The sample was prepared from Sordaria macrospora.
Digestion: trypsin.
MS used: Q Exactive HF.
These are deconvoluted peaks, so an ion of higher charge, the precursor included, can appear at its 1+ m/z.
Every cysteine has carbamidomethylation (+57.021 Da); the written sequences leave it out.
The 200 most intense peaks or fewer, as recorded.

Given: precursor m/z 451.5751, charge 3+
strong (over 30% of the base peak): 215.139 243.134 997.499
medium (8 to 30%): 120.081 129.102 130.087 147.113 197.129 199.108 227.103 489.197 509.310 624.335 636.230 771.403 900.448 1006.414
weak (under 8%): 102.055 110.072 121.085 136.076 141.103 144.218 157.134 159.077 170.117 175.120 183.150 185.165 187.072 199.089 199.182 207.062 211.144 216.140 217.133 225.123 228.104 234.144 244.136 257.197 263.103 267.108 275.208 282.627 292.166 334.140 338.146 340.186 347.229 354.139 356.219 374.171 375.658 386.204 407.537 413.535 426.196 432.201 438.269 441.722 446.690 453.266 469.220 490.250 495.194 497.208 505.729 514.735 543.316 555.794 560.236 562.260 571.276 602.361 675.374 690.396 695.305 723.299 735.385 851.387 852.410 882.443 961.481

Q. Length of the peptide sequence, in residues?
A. Residue count: 11.

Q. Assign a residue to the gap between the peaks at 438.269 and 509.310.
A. For a gap of 71.041, the match is alanine (A), with residue mass 71.037.

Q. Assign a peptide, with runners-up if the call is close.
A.
1. IELPEFDAYKK (confidence 99%)

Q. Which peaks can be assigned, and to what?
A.
- imm E, 102.055
- imm F, 120.081
- imm F isotope, 121.085
- y1-H2O, 129.102
- y1-NH3, 130.087
- imm Y, 136.076
- y1, 147.113
- internal DA-CO, 159.077
- internal LP-CO, 183.150
- internal DA, 187.072
- internal PE-CO, 199.108
- internal LP, 211.144
- a2, 215.139
- a2 isotope, 216.140
- b2-H2O, 225.123
- internal PE, 227.103
- internal PE isotope, 228.104
- b2, 243.134
- b2 isotope, 244.136
- y2-H2O, 257.197
- internal FD, 263.103
- y2, 275.208
- internal YK, 292.166
- internal FDA, 334.140
- internal ELP, 340.186
- b3, 356.219
- internal PEF, 374.171
- y6++, 386.204
- y3, 438.269
- y7-H2O++, 441.722
- b4, 453.266
- internal PEFD, 489.197
- y8-H2O++, 490.250
- y4, 509.310
- y9++, 555.794
- internal PEFDA, 560.236
- y5, 624.335
- internal PEFDAY, 723.299
- y6, 771.403
- y7-H2O, 882.443
- y7, 900.448
- y8, 997.499